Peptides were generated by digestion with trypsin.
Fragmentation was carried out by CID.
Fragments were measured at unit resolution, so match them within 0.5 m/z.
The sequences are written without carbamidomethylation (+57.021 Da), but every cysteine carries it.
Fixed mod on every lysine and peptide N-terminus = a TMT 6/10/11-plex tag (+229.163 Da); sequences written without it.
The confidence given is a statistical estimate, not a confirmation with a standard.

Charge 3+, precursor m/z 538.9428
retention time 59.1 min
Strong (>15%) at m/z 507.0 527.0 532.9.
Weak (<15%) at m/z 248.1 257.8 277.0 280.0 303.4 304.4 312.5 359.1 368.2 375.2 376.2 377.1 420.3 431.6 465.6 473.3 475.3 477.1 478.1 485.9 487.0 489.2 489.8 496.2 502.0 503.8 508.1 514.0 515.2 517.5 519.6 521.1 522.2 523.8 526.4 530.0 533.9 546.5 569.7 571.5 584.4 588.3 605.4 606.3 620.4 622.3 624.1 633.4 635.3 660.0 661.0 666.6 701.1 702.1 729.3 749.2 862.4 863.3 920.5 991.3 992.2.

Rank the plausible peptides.
M(ox)QEDIEM(ox)TK - 0.99

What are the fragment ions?
y3++ (312.5) | y1 (376.2) | b5++ (431.6) | b6++ (496.2) | prec-H2O+++ (532.9) | b7++ (569.7) | b8++ (620.4) | y3 (624.1) | b4 (749.2) | b5 (862.4) | b5 M+1 (863.3) | b6 (991.3) | b6 M+1 (992.2)

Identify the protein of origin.
Excitatory amino acid transporter 2 (Slc1a2, P43006, Mus musculus), residues 509 to 517; the same sequence is also encoded elsewhere (other genes: 2).

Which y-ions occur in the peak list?
y1 and y3.

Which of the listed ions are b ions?
b4, b5, b6, b7 and b8.

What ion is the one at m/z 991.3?
The peak at m/z 991.3 is assigned to b6, which represents the first 6 residues (MQEDIE), charge 1+.